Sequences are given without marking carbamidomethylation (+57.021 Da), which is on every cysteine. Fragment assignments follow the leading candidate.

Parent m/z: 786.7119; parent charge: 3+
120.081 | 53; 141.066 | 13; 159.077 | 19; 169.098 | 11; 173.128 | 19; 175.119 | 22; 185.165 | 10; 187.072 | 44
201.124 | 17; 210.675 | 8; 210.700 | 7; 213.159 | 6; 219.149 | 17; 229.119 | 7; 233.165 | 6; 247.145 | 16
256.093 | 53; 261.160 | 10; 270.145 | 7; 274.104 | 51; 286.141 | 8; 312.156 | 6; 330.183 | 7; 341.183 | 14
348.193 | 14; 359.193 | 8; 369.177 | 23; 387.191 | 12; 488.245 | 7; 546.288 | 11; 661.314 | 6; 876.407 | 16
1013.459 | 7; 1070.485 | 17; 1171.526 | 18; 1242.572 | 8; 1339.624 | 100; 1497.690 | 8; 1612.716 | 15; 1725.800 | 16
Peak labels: 120.081 imm. F, 159.077 a2, 169.098 internal-PA, 173.128 internal-SL-28, 175.119 y1, 185.165 internal-VL-28, 187.072 b2, 201.124 internal-SL, 213.159 internal-VL, 219.149 internal-FV-28, 229.119 internal-LD, 233.165 internal-LF-28, 247.145 internal-FV, 256.093 b3-18, 261.160 internal-LF, 270.145 internal-TPA, 274.104 b3, 286.141 internal-LDG, 330.183 internal-SLF-18, 348.193 internal-SLF, 359.193 a4, 369.177 b4-18, 387.191 b4, 546.288 y4, 661.314 y5, 876.407 y7, 1013.459 y8, 1070.485 y9, 1171.526 y10, 1242.572 y11, 1339.624 y12, 1497.690 y14, 1612.716 y15, 1725.800 y16
Leading candidate: GESLFVLDGTPATGHNTDEIER
Reliability: confident
Modified residues: none; Elemental formula: C100H156N28O38; Precursor mass error: +0.1 ppm; Explained intensity: 92%; Bonds covered: 15 of 21; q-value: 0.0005; Organism: Cupriavidus necator; Observed mass: 2357.114 Da; Residues the ladder does not order: G1-E2, F5-V6, G9-T10, N16-T17, E19-E21

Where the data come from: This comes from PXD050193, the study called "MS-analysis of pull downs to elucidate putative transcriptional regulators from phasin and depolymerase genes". Sample origin: Cupriavidus necator H16. Recorded for this sample: strain: Re2058/pCB113 (derived from H16); material: promoter pull-down eluate from crude protein extract; medium: mineral salts medium with canola oil and urea; treatment: promoter DNA pull-down. The enzyme used for digestion was trypsin. Spectra from Q Exactive HF. Charge deconvolution was applied to those fragments whose charge was readable.